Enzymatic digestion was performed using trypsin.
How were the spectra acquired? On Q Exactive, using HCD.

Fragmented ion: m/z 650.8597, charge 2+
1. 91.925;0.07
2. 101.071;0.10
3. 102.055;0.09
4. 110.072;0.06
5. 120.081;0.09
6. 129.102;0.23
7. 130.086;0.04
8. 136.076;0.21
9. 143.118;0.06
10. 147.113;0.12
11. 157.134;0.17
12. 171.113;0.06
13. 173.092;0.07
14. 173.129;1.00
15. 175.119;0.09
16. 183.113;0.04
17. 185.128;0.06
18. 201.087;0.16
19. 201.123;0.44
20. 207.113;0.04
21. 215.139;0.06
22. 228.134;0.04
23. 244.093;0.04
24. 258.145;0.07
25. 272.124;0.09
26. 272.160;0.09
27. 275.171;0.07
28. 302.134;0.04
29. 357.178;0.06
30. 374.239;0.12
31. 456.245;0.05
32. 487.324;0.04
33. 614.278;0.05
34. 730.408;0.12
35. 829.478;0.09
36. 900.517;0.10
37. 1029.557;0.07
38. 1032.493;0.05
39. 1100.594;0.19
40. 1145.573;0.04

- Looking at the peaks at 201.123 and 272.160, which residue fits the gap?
  The spacing of 71.037 matches alanine (A), whose residue mass is 71.037.

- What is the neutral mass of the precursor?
  1299.705 Da. Working: subtract the proton mass 1.00728 from the m/z, then multiply by 2.

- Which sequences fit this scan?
  TVAEAVNEIVQK, 99%

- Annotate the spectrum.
    101.071 Imm-Q
  102.055 Imm-E
  129.102 y1-H2O
  130.086 y1-NH3
  143.118 int. VA-CO
  147.113 y1
  171.113 int. VA
  173.092 int. AE-CO
  173.129 a2
  183.113 b2-H2O
  201.087 int. AE
  201.123 b2
  228.134 int. VQ
  244.093 int. NE
  258.145 y2-NH3
  272.124 int. AEA
  272.160 b3
  275.171 y2
  357.178 int. NEI
  374.239 y3
  456.245 int. VNEI
  487.324 y4
  730.408 y6
  829.478 y7
  900.517 y8
  1029.557 y9
  1100.594 y10

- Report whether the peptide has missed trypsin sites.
  Count: 0.

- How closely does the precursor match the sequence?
  Compared with the calculated m/z (650.8590), the error amounts to +1.1 ppm.